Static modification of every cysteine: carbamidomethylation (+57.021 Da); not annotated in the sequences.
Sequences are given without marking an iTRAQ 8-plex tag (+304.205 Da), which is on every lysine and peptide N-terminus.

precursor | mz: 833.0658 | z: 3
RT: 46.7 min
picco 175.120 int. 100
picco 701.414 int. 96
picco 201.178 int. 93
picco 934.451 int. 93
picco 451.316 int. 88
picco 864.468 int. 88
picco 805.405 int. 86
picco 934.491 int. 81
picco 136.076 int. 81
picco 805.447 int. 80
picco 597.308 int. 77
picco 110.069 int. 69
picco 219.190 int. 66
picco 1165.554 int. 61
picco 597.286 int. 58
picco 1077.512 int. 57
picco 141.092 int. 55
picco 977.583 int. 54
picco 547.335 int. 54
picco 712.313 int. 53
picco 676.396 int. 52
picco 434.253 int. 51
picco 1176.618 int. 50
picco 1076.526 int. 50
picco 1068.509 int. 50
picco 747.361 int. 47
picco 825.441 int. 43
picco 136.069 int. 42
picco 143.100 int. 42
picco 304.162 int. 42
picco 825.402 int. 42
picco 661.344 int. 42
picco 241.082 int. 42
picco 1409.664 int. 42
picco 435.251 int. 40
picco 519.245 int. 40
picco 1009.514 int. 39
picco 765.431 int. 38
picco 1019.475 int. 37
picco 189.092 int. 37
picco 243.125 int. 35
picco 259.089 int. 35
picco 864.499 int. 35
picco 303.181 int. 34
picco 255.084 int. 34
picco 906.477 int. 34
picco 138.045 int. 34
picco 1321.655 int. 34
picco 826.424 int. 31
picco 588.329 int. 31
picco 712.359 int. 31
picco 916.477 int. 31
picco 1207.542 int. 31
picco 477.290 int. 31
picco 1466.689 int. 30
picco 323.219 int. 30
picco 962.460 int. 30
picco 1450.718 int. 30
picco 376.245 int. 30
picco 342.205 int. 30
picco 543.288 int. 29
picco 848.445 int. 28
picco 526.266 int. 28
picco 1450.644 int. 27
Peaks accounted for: 175.120 = y1 | 526.266 = y4 | 597.308 = y5 | 712.313 = y6 | 825.402 = y7 | 962.460 = y8 | 1019.475 = y9 | 1076.526 = y10 | 1207.542 = y11 | 1450.644 = y13 | 434.253 = b1 | 547.335 = b2 | 805.405 = b4 | 934.451 = b5 | 110.069 = imm. H | 136.076 = imm. Y
Match: ELEEEIENMGGHLN[Deamidated]AYTSR, 98%
PTMs: deamidation on N14
Chemical formula: C98[13C]7H165N28[15N]O39S
Theoretical neutral mass: 2496.1745 Da
Precursor error: +0.4 ppm
Precursor neutral mass: 2496.176 Da
Stretches of unproven order: E7-N8, Y16-S18

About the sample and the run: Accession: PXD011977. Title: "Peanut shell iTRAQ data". Sample species: Arachis hypogaea. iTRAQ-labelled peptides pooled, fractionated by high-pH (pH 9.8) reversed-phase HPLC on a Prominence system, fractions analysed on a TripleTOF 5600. Recorded for this sample: run type: fraction series; material: shell; extract: high-pH reversed-phase peptide fraction; itraq channels: mixed treatment conditions. The peptides result from digestion with trypsin. Instrument used: TripleTOF 5600.